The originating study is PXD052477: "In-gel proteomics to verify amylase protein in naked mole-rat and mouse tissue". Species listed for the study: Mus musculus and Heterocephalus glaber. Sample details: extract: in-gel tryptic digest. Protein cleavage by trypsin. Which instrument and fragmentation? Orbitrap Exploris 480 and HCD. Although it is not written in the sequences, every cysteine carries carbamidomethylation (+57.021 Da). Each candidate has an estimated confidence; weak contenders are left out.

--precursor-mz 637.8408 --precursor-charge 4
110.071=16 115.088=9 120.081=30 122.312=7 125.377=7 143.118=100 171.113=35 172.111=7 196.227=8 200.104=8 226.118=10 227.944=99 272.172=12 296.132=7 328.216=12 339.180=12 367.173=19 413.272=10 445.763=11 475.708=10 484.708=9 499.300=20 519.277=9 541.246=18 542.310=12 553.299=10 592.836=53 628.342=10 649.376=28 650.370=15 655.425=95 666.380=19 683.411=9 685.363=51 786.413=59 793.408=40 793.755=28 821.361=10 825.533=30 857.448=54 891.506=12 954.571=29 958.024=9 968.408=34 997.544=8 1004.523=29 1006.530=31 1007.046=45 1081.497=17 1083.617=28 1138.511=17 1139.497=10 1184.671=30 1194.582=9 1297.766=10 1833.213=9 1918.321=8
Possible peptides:
1. AVAGTHPSGSGSELLTEEGLPKALAR (0.90)
PTMs: none
Theoretical neutral mass: 2547.3293 Da
Bonds covered: 10 of 25
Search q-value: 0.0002
Order taken from the database: A1-V2, A3-H6, S8-E13, G19-L20, P21-R26
Assignments: 655.425 -> y6 | 328.216 -> y6(2+) | 825.533 -> y8 | 413.272 -> y8(2+) | 954.571 -> y9 | 1083.617 -> y10 | 542.310 -> y10(2+) | 1184.671 -> y11 | 592.836 -> y11(2+) | 1297.766 -> y12 | 649.376 -> y12(2+) | 958.024 -> y19(2+) | 1006.530 -> y20(2+) | 793.408 -> y24(3+) | 171.113 -> b2 | 1138.511 -> b13 | 997.544 -> y20-H2O(2+) | 519.277 -> b6-H2O | 143.118 -> a2 | 367.173 -> internal AGTH | 110.071 -> H immonium
Likely co-fragmented peptide: QAIKELPQFATGENLPR [z=3] - 200.104 -> b2 | 272.172 -> y2 | 499.300 -> y4 | 628.342 -> y5 | 683.411 -> b6 | 685.363 -> y6 | 786.413 -> y7 | 857.448 -> y8 | 1004.523 -> y9